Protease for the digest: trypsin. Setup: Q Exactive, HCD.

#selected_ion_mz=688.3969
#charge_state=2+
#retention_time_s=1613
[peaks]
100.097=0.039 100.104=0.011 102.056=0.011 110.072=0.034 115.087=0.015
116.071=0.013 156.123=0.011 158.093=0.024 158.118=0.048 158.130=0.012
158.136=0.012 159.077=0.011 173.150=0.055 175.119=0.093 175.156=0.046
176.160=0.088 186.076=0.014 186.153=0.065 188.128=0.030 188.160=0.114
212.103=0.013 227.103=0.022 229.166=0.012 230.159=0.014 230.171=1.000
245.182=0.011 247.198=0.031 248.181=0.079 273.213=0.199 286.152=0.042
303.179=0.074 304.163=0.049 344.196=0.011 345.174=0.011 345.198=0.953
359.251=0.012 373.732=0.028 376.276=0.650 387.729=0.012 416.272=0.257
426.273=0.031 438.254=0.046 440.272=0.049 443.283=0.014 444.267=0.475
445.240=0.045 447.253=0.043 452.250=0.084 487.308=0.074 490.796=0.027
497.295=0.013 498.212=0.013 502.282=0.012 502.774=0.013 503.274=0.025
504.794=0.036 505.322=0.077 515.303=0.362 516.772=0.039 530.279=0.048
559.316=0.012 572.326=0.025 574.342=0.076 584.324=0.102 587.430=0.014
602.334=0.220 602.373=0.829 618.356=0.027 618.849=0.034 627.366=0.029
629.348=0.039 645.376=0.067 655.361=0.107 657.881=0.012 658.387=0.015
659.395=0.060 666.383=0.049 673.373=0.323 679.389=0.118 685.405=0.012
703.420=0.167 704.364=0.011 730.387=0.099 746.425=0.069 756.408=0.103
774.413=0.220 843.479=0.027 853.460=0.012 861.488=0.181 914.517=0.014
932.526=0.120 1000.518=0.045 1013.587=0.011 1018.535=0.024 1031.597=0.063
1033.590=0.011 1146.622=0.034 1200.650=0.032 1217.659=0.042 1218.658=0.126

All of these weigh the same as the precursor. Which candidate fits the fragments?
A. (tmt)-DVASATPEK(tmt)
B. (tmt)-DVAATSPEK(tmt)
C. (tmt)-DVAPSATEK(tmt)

A

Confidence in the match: confident
Peaks accounted for:
y1: 376.276
y2: 505.322
y3: 602.373
y4: 703.420
y5++: 387.729
y6: 861.488
y7: 932.526
y8: 1031.597
b1: 345.198
b2: 444.267
b3: 515.303
b4: 602.334
b5: 673.373
b6: 774.413
b8: 1000.518
y1-NH3: 359.251
y4-H2O: 685.405
y6-H2O: 843.479
y7-H2O: 914.517
y8-H2O: 1013.587
b3-H2O: 497.295
b4-H2O: 584.324
b5-H2O: 655.361
b6-H2O: 756.408
b7-H2O: 853.460
a2: 416.272
a3: 487.308
a4: 574.342
a5: 645.376
a6: 746.425
p-H2O++: 679.389
internal-AS: 159.077
internal-PE: 227.103
imm(E): 102.056
whole tag: 230.171